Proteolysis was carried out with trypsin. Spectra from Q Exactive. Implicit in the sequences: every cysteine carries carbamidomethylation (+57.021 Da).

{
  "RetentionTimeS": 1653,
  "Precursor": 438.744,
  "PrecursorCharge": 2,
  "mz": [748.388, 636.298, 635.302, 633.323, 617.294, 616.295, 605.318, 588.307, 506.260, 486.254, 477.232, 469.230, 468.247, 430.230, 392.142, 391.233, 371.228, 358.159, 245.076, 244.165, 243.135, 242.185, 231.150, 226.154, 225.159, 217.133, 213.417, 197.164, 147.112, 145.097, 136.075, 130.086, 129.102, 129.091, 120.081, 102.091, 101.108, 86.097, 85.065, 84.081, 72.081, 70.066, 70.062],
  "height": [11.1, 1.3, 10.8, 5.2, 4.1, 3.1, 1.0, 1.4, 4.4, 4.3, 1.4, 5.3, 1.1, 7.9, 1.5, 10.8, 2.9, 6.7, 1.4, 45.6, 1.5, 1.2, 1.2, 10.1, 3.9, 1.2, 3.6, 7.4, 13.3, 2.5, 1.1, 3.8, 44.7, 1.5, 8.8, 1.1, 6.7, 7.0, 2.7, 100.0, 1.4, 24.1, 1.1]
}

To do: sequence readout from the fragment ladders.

The neutral mass calculated from the precursor m/z 438.744 and charge 2+ is 875.473 Da.

Starting from water plus a proton (19.018), the y series reads from the C-terminus:
y1 147.112: +128.094 = K
y2 244.165: +97.053 = P
y3 391.233: +147.068 = F
y4 506.260: +115.027 = D
y5 635.302: +129.042 = E
y6 748.388: +113.086 = L/I
From: last y ion; to: whole peptide (MH+); difference: 128.09 = K

For the b series, read from the N-terminus and start from a proton (1.007):
b2 242.185: +241.178 = a gap that fits K + L/I (order open)
b3 371.228: +129.043 = E
b4 486.254: +115.026 = D
b5 633.323: +147.069 = F
End of the b ladder to MH+ - H2O: 225.15 = a gap that fits K + P (order open)

matched_peptide = KLEDFPK; calculated_mass = 875.475 Da. Telling L from I takes more than these masses.

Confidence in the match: 99%
Fragment annotation:
m/z 70.066: P immonium
m/z 84.081: K-NH3 immonium
m/z 86.097: L/I immonium
m/z 101.108: a1
m/z 120.081: F immonium
m/z 129.102: y1-H2O
m/z 130.086: y1-NH3
m/z 147.112: y1
m/z 225.159: b2-NH3
m/z 226.154: y2-H2O
m/z 242.185: b2
m/z 243.135: internal LE
m/z 244.165: y2
m/z 245.076: internal ED
m/z 358.159: internal LED
m/z 371.228: b3
m/z 391.233: y3
m/z 392.142: internal EDF
m/z 430.230: prec-NH3^2
m/z 468.247: b4-H2O
m/z 469.230: b4-NH3
m/z 486.254: b4
m/z 506.260: y4
m/z 616.295: b5-NH3
m/z 617.294: y5-H2O
m/z 633.323: b5
m/z 635.302: y5
m/z 748.388: y6